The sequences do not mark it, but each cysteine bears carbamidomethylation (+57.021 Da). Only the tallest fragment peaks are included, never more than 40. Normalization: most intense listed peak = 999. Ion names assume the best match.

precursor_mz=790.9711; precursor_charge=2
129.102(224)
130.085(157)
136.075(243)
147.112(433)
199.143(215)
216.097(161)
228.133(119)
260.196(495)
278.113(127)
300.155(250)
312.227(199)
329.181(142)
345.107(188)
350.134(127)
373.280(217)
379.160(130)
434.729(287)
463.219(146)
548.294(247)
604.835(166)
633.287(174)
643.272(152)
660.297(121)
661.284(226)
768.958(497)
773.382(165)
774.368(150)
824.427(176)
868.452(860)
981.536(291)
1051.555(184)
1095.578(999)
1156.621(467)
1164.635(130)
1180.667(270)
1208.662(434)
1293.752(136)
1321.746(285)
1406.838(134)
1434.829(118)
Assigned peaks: none
Top candidate: none found
Precursor neutral mass: 1579.928 Da

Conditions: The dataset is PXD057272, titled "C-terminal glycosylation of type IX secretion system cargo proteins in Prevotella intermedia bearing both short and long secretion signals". The sample is from Prevotella intermedia ATCC 25611 = DSM 20706. Experimental condition: strain: ATCC 25611; medium: brain-heart infusion and tryptic soy broth with hemin, vitamin K and cysteine; time: 24 h growth. enzyme=trypsin. Data acquired on Orbitrap Fusion Lumos.